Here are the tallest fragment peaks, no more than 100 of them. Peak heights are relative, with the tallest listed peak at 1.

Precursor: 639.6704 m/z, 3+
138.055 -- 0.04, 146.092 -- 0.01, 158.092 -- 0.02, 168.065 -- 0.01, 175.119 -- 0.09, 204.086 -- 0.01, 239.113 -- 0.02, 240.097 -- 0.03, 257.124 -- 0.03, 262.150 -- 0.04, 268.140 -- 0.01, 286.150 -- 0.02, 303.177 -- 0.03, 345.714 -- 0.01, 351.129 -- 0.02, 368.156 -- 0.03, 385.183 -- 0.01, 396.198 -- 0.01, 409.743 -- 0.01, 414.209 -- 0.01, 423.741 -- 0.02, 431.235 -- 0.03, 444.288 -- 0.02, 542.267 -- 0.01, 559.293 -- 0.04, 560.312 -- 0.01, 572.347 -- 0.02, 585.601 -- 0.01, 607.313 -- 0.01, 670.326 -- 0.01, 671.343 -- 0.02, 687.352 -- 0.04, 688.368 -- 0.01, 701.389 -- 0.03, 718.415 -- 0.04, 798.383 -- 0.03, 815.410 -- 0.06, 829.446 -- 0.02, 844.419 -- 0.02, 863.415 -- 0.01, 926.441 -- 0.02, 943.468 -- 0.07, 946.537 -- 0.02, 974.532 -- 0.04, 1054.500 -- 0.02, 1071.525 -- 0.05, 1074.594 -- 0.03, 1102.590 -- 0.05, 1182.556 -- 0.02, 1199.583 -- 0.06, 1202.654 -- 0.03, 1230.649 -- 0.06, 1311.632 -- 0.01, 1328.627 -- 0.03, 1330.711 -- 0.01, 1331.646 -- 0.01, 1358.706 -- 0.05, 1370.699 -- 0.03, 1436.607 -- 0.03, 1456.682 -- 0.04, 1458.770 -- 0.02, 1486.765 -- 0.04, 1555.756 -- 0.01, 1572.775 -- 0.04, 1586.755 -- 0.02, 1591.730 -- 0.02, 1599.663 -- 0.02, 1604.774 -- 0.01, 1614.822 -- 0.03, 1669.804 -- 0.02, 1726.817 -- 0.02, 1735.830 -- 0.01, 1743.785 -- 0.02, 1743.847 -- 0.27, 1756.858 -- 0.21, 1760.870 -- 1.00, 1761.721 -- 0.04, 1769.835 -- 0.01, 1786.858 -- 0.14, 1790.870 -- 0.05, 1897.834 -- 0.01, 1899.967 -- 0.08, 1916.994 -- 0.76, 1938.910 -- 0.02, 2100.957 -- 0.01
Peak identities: 175.119 (y1 +R); 303.177 (y2 +Q); 431.235 (y3 +Q); 559.293 (y4 +Q); 687.352 (y5 +Q); 815.410 (y6 +Q); 943.468 (y7 +Q); 1071.525 (y8 +Q); 1199.583 (y9 +Q); 1328.627 (y10 +E); 1456.682 (y11 +Q); 718.415 (b3 +(tmtpro)-RQE); 423.741 (b4++ +Q); 974.532 (b5 +Q); 1102.590 (b6 +Q); 1230.649 (b7 +Q); 1358.706 (b8 +Q); 1486.765 (b9 +Q); 1614.822 (b10 +Q); 158.092 (y1-NH3); 286.150 (y2-NH3); 414.209 (y3-NH3); 542.267 (y4-NH3); 670.326 (y5-NH3); 798.383 (y6-NH3); 926.441 (y7-NH3); 1054.500 (y8-NH3); 1182.556 (y9-NH3); 572.347 (b2-NH3); 701.389 (b3-NH3); 829.446 (b4-NH3); 607.313 (b7-NH3++); 671.343 (b8-NH3++); 946.537 (a5); 1074.594 (a6); 1202.654 (a7); 1330.711 (a8); 1458.770 (a9); 1916.994 (precursor); 385.183 (int. QQQ)
Peptide call: (tmtpro)-RQEQQQQQQQQR - high
Mods: a TMTpro tag on the N-terminus; Molecular formula: C70[13C]7H130N28[15N]2O27; Calculated monoisotopic mass: 1915.9897 Da; Precursor error: -0.2 ppm; Cleavages seen: 11 of 11; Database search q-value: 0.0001; Neutral mass: 1915.989 Da; Residues whose order the peaks leave open: none

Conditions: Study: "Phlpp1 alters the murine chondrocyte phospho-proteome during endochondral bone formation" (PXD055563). The material is from Mus musculus. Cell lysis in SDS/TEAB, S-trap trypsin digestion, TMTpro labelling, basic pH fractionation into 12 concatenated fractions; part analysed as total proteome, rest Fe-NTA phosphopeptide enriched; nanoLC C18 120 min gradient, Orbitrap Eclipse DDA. Sample details: material: chondrocytes; extract: total protein (unenriched); fraction: 12. The enzyme used for digestion was trypsin.